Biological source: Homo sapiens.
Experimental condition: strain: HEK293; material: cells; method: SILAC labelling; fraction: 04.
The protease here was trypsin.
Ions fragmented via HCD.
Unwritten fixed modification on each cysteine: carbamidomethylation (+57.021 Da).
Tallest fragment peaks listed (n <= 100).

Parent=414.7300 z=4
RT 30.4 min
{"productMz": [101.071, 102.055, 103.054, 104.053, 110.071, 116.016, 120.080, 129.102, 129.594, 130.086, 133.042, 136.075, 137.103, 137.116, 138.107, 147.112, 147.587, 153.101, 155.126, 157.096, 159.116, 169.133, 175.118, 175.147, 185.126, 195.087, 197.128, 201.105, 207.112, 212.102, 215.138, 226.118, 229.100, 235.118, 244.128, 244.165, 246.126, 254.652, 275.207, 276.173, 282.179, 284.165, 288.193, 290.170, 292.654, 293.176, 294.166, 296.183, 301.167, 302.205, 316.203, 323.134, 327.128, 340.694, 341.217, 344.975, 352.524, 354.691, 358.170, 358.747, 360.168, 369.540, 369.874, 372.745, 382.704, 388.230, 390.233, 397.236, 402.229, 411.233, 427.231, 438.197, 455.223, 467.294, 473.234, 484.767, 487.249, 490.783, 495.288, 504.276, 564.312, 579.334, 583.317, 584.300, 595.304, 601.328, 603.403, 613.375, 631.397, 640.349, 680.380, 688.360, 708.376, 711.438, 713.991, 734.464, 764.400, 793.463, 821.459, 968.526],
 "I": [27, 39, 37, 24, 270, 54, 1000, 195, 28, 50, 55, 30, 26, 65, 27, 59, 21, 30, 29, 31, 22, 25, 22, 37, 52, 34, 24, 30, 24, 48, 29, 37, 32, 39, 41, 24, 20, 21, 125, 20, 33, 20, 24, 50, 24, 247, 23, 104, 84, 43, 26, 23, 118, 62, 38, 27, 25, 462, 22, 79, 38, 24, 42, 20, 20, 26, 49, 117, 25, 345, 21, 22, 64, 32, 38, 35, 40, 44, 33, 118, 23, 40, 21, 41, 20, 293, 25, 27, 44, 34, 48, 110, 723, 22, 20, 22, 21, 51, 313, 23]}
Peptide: HRITAEIFSPNDKK (0.90)
PTMs: none
Mass error: +7.1 ppm
Bond coverage: 11 of 13
Protein match: Oxysterol-binding protein-related protein 9 (OSBPL9, Q96SU4)
Residues: 603-616
Taxon: Homo sapiens
Measured neutral mass: 1654.891 Da
Peak assignments: 147.11 (y1 +K); 275.21 (y2 +K); 138.11 (y2^2+); 390.23 (y3 +D); 504.28 (y4 +N); 601.33 (y5 +P); 301.17 (y5^2+); 688.36 (y6 +S); 294.17 (b2 +HR); 147.59 (b2^2+); 254.65 (b4^2+ +IT); 579.33 (b5 +A); 290.17 (b5^2+); 708.38 (b6 +E); 354.69 (b6^2+); 821.46 (b7 +I); 411.23 (b7^2+); 968.53 (b8 +F); 484.77 (b8^2+); 352.52 (b9^3+ +S); 129.10 (y1-18); 130.09 (y1-17); 129.59 (y2-17^2+); 487.25 (y4-17); 244.13 (y4-17^2+); 583.32 (y5-18); 584.30 (y5-17); 292.65 (y5-17^2+); 402.23 (b7-18^2+); 680.38 (a6); 793.46 (a7); 197.13 (int. IT-18); 212.10 (int. PN); 215.14 (int. IT); 327.13 (int. PND); 358.17 (int. NDK); 455.22 (int. PNDK); 102.06 (E immonium); 110.07 (H immonium); 120.08 (F immonium)